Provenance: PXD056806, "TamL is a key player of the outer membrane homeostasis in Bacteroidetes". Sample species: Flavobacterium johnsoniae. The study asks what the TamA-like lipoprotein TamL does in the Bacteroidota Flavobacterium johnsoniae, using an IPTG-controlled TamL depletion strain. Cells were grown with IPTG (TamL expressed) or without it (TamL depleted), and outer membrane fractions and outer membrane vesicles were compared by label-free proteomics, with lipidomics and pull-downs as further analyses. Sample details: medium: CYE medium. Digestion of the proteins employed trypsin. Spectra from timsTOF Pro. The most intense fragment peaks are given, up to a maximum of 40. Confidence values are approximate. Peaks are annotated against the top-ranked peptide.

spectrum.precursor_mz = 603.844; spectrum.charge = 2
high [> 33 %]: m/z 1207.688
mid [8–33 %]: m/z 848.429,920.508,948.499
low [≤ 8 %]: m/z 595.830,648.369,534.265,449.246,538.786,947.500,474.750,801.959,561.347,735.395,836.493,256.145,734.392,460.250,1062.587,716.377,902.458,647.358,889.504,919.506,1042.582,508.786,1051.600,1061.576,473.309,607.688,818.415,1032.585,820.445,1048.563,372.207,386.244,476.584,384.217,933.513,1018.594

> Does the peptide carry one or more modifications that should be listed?
Nope.

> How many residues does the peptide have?
Peptide length = 10 residues.

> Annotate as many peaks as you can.
- y4, 473.31
- b4, 534.27
- b5, 647.36
- b6-H2O, 716.38
- b6, 734.39
- y7, 836.49
- b7, 848.43
- a8, 919.51
- y8-H2O, 933.51
- b8, 947.50
- y9-H2O, 1032.59
- b9-H2O, 1042.58

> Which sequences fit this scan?
1) RVDYLSNVLK [99%]

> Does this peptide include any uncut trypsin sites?
After R1; 1 in total.

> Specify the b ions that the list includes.
b4, b5, b6, b7 and b8.

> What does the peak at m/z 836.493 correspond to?
Assignment for m/z 836.493: y7, i.e. the last 7 residues (YLSNVLK), charge 1+.